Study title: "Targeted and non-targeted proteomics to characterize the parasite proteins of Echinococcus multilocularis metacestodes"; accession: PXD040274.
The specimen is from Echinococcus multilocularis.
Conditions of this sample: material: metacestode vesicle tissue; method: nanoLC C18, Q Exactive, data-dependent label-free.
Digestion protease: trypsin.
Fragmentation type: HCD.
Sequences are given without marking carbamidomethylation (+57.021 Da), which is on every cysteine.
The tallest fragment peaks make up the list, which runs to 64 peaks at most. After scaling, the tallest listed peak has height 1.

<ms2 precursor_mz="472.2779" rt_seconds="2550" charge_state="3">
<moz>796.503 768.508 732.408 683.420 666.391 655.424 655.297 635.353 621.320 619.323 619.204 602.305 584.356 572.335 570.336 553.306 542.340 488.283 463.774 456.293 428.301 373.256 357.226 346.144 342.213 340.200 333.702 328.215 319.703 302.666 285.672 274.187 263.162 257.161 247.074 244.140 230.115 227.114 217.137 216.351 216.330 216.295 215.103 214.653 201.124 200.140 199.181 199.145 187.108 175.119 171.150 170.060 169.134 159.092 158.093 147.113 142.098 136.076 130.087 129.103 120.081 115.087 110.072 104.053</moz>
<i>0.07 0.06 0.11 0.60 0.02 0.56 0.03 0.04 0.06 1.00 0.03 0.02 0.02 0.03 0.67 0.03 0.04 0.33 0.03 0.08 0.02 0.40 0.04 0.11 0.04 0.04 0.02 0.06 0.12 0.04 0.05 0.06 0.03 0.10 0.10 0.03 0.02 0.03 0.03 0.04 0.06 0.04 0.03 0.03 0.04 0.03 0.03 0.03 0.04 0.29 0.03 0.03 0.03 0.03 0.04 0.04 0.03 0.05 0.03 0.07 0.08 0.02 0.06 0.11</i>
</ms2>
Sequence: SRLVNLIMDVVR (0.99)
PTMs: none
Elemental formula: C61H111N19O17S
Mass error: -0.5 ppm
Share of listed intensity explained: 80%
Cleavages seen: 10 of 11
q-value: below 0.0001
Source protein: 26S proteasome non-ATPase regulatory subunit 6 (EmuJ_000960400, A0A068YI69)
Residues the ladder does not order: S1-R2
Ion assignments: imm. M 104.053, y1-NH3 158.093, internal VV-CO 171.150, y1 175.119, internal DV-CO 187.108, internal VV 199.145, internal DV 215.103, b2-NH3 227.114, b2 244.140, internal MD 247.074, y2-NH3 257.161, y2 274.187, b5++ 285.672, b6-NH3++ 333.702, b3-NH3 340.200, b6++ 342.213, internal MDV 346.144, b3 357.226, y3 373.256, a4 428.301, b4 456.293, y4 488.283, a5 542.340, b5-NH3 553.306, b5 570.336, y5 619.323, a6 655.424, b6-NH3 666.391, b6 683.420, y6 732.408, a7 768.508, b7 796.503